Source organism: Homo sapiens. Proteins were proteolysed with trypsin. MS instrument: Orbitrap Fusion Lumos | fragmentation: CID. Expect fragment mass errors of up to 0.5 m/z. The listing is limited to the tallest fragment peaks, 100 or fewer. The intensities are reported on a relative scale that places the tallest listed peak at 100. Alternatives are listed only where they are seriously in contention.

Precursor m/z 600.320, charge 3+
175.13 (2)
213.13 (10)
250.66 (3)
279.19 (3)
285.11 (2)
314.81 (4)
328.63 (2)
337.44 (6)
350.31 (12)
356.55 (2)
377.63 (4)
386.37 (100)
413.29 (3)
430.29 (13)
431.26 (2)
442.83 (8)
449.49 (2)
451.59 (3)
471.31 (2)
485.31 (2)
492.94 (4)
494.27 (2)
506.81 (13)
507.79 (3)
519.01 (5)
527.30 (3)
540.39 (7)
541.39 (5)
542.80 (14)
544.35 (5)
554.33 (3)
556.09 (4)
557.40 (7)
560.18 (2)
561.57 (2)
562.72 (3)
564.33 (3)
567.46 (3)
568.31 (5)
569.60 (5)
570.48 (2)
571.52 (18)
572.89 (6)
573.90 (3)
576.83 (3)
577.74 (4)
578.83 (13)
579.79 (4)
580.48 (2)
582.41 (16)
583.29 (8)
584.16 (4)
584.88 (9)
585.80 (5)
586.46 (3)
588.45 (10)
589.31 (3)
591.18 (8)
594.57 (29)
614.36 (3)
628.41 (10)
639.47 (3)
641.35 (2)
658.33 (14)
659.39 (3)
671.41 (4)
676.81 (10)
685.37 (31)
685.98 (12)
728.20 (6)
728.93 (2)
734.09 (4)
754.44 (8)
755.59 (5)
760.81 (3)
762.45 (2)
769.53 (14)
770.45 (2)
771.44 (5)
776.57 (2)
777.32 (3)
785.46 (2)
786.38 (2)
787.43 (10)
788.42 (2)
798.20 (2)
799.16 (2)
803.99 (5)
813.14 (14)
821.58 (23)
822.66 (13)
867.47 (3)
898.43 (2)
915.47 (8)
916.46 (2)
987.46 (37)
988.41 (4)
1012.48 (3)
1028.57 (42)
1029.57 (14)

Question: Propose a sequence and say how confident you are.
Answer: [TMT6plex]-NRGVDLQENNPASR
Reliability: 99%

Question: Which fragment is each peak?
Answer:
175.13  y1+
386.37  b5++
430.29  y4+
431.26  y4+ isotope
442.83  b6++
506.81  b7++
544.35  y5+
557.40  b3+
571.52  b8++
594.57  parent-H2O+++
628.41  b9++ or a4+
658.33  y6+
659.39  y6+ isotope
685.37  b10++
754.44  b5-NH3+
755.59  b5-NH3+ isotope
769.53  b12++
771.44  b5+
787.43  y7+
788.42  y7+ isotope
813.14  b13++
915.47  y8+
916.46  y8+ isotope
1012.48  b7+
1028.57  y9+
1029.57  y9+ isotope

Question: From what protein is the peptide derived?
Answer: Ras-related protein Rab-5C (RAB5C, P51148), residues 197 to 210.